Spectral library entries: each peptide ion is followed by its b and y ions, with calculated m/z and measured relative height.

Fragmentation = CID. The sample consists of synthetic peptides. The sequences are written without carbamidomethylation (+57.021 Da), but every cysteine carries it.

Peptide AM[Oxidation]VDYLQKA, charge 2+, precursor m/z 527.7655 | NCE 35
218.1499[0.260] <y2>
219.0798[0.400] <b2>
318.1482[0.150] <b3>
346.2085[0.120] <y3>
418.7292[0.010] <y7 2+>
433.1751[0.110] <b4>
459.2926[0.150] <y4>
483.2417[0.090] <b8 2+>
492.2469[0.190] <y8 2+>
596.2385[0.160] <b5>
622.3559[0.180] <y5>
709.3225[0.260] <b6>
737.3828[0.510] <y6>
836.4512[0.920] <y7>
837.3811[1.000] <b7>

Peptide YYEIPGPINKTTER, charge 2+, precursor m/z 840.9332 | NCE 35
327.1339[0.150] <b2>
456.1765[0.270] <b3>
479.7694[0.020] <y8 2+>
506.2569[0.030] <y4>
508.2802[0.030] <y9 2+>
556.8066[0.200] <y10 2+>
569.2606[0.060] <b4>
613.3486[0.140] <y11 2+>
634.3519[0.020] <y5>
677.8699[0.040] <y12 2+>
748.3948[0.040] <y6>
759.4016[0.020] <y13 2+>
958.5316[0.040] <y8>
1015.5531[0.050] <y9>
1112.6058[1.000] <y10>
1225.6899[0.020] <y11>
1354.7325[0.010] <y12>
1506.7474[0.010] <b13>

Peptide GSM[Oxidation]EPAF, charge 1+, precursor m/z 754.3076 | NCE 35
237.1234[0.050] <y2>
292.0962[0.040] <b3>
334.1761[1.000] <y3>
421.1388[0.420] <b4>
463.2187[0.140] <y4>
518.1915[0.090] <b5>
589.2286[0.960] <b6>
610.2542[0.110] <y5>
697.2861[0.020] <y6>

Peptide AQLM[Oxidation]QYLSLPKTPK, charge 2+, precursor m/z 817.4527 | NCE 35
244.1656[0.088] <y2>
313.1870[0.029] <b3>
345.2133[0.118] <y3>
442.2842[0.059] <y8 2+>
460.2224[0.059] <b4>
473.3082[0.029] <y4>
523.8159[0.029] <y9 2+>
570.3610[1.000] <y5>
587.8452[0.088] <y10 2+>
588.2810[0.088] <b5>
645.3497[0.088] <b11 2+>
661.3629[0.294] <y11 2+>
683.4450[0.235] <y6>
695.8736[0.147] <b12 2+>
717.9049[0.412] <y12 2+>
744.4000[0.118] <b13 2+>
751.3444[0.235] <b6>
770.4771[0.471] <y7>
864.4284[0.147] <b7>
883.5612[0.294] <y8>
951.4604[0.059] <b8>
1046.6245[0.353] <y9>
1064.5444[0.235] <b9>
1161.5973[0.059] <b10>
1174.6830[0.235] <y10>
1289.6923[0.029] <b11>
1321.7184[0.059] <y11>
1390.7399[0.235] <b12>
1434.8025[0.088] <y12>
1487.7926[0.088] <b13>